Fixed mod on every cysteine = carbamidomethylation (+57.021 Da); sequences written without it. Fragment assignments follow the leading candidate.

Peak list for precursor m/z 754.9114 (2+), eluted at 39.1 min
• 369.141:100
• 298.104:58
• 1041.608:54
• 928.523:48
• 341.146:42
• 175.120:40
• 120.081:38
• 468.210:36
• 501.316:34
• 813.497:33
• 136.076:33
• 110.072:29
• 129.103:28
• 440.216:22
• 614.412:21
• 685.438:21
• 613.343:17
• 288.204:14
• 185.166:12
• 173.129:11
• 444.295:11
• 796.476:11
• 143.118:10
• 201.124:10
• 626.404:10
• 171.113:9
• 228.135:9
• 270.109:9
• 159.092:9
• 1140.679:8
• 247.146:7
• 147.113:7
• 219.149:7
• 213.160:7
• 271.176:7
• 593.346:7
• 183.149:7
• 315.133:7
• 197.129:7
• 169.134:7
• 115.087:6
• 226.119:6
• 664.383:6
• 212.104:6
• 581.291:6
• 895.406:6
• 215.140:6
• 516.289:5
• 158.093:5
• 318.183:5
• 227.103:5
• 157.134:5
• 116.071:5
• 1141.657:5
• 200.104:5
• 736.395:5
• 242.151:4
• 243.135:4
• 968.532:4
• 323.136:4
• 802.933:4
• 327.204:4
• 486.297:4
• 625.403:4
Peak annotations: int AV-CO = 143.12 | y1-NH3 = 158.09 | int AV = 171.11 | y1 = 175.12 | int VL-CO = 185.17 | int QA = 200.10 | int VL = 213.16 | int LGG = 228.14 | int AAV = 242.15 | a3 = 270.11 | y2-NH3 = 271.18 | y2 = 288.20 | b3 = 298.10 | int DQA = 315.13 | int LGGV = 327.20 | a4 = 341.15 | b4 = 369.14 | a5 = 440.22 | y4 = 444.30 | b5 = 468.21 | y5 = 501.32 | b6 = 581.29 | y7 = 685.44 | y8-NH3 = 796.48 | y8 = 813.50 | y9 = 928.52 | y10 = 1041.61 | y11 = 1140.68
Top candidate: [Gln->pyro-Glu]-QDAAVLDQALGGVLR (0.99)
Explained intensity: 64% | Bond coverage: 10 of 14 | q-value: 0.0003 | Protein: Probable cytosol aminopeptidase (pepA, A0A0K2G6Y2) | Location: 34-48 | Measured neutral mass: 1507.808 Da | Residues whose order the peaks leave open: Q1-A3, A9-L10, G12-V13

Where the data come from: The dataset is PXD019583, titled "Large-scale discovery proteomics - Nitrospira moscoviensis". The analysed material came from Nitrospira moscoviensis. Sample details: strain: M-1; genome: NZ_CP011801.1; material: cells; medium: NOB mineral salts medium with nitrite; setting: membrane bioreactor, steady state; extract: membrane protein fraction (DDM solubilised). Digestion protease: trypsin. Mass spectrometer: Q Exactive.